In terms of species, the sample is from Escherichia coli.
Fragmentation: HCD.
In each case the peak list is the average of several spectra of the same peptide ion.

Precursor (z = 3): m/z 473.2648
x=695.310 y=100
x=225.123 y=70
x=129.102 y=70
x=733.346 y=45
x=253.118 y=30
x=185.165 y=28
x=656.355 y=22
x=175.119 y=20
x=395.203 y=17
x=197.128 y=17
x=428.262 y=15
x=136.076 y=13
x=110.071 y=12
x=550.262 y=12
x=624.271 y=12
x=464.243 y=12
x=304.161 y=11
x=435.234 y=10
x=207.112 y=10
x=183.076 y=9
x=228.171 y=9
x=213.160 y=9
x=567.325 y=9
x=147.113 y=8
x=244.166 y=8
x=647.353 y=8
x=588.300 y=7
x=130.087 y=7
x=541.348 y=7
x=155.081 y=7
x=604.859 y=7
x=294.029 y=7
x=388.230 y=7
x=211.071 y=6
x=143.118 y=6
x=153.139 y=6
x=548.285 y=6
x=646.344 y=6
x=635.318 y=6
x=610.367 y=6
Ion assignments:
175.119  y1 +R
435.234  y3 +PY
635.318  y5 +AE
129.102  b2^2 +KK
136.076  immonium Y
Proposed peptide: KKLLDNAAEPYR (fairly high)
Elemental formula: C63H104N18O19; Calculated mass: 1416.7725 Da; Explained intensity: 18%; Bond coverage: 4 of 11; Species: Escherichia coli; Order not shown by the fragments: L3-A7, A8-E9, P10-Y11